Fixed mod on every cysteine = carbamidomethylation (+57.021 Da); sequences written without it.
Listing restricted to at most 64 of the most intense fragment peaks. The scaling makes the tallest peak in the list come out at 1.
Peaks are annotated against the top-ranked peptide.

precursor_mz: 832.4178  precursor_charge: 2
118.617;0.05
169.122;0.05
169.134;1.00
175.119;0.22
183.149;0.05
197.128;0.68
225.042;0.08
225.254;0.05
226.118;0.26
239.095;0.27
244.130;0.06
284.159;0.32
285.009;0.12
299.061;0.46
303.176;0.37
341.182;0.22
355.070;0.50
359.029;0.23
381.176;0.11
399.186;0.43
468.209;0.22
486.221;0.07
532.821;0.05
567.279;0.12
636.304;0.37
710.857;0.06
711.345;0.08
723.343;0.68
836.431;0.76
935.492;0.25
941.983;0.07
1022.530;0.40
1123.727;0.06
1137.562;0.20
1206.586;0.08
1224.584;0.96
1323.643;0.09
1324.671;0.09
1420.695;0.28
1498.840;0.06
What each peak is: 175.119 -> y1, 303.176 -> y2, 636.304 -> y5, 723.343 -> y6, 836.431 -> y7, 935.492 -> y8, 1022.530 -> y9, 1137.562 -> y10, 1224.584 -> y11, 1323.643 -> y12, 1420.695 -> y13, 710.857 -> y13^2+, 244.130 -> b2, 341.182 -> b3, 1206.586 -> y11-H2O, 226.118 -> b2-H2O, 169.134 -> PV-CO internal, 197.128 -> PV internal, 284.159 -> PVS internal, 399.186 -> PVSD internal, 486.221 -> PVSDS internal
Best candidate: (carb)-SLPVSDSVLSGFEQR - 0.99
Molecular formula: C71H114N20O26 | From protein: Complement component C8 gamma chain (C8G, P07360) | Location: 154-168 | Species: Homo sapiens

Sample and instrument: Sample from Homo sapiens. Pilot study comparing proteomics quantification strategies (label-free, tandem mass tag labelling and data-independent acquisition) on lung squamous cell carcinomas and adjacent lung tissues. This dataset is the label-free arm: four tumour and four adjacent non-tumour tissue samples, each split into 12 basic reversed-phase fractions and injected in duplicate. Experimental condition: material: lung tissue; clinical group: lung squamous cell carcinoma tumor; method: label-free LC-MS/MS, Q Exactive, basic reversed-phase fractionation; fraction: bRPLC fraction 08. Digestion protease: trypsin. Peptide fragmentation: HCD.